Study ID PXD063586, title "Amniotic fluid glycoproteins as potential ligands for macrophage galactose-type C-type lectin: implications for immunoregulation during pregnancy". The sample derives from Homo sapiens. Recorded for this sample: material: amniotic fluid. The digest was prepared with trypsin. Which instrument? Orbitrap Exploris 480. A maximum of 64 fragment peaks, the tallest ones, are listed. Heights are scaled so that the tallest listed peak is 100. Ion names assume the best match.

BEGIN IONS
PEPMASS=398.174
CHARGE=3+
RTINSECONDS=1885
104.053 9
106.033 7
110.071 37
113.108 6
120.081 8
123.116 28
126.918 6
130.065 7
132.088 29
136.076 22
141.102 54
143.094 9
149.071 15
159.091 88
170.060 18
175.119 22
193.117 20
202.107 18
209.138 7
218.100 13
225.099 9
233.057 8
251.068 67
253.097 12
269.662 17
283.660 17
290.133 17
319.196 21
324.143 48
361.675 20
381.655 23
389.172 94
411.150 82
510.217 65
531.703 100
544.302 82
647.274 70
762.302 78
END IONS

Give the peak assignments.
- 175.119: y(1)
- 411.150: y(3)
- 510.217: y(4)
- 647.274: y(5)
- 324.143: y(5)++
- 762.302: y(6)
- 381.655: y(6)++
- 531.703: y(8)-NH3++
- 104.053: imm(M)
- 110.071: imm(H)
- 159.091: imm(W)

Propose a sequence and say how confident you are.
IWMDHVSC[Methylthio]R 0.99

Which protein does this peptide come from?
Scavenger receptor cysteine-rich type 1 protein M130 (CD163, Q86VB7), residues 113 to 121.

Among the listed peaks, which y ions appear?
y1, y3, y4, y5 and y6.